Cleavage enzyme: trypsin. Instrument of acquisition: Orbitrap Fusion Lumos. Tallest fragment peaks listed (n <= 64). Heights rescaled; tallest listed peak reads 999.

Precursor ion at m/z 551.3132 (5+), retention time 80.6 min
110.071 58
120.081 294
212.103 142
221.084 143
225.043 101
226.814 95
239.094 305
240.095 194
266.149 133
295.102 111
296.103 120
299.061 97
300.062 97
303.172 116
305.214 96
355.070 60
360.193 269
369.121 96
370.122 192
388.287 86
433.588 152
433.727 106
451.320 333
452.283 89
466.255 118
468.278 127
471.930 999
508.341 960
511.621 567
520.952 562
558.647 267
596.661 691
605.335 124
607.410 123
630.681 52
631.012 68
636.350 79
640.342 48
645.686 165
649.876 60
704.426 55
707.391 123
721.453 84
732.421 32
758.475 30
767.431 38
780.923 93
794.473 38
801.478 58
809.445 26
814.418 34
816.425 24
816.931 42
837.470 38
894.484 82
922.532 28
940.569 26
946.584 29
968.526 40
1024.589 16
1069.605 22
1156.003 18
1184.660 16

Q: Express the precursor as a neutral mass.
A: 2751.530 Da, from (m/z − 1.00728) × 5.

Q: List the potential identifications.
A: (tmtpro)-YHNFK(tmtpro)DFINFPNVGK(tmtpro), almost certain, 99%

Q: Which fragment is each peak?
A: 110.071 imm H; 120.081 imm F; 212.103 PN internal; 303.172 b2++; 305.214 whole tag; 360.193 b3++; 433.588 b5+++; 433.727 b4++; 451.320 y1; 468.278 b1; 471.930 b6+++; 508.341 y2; 520.952 b7+++; 558.647 b8+++; 596.661 b9+++; 605.335 b2; 607.410 y3; 645.686 b10+++; 649.876 b5++; 704.426 y4-NH3; 707.391 b6++; 721.453 y4; 780.923 b7++; 801.478 y5-NH3; 809.445 NFK(tmtpro)D internal; 837.470 b8++; 894.484 b9++

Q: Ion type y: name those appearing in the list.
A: y1, y2, y3 and y4.

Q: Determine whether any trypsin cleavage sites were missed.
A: 1 (after K5).

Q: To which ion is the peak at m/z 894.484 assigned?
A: m/z 894.484 = b9++; the first 9 residues (YHNFKDFIN), charge 2+.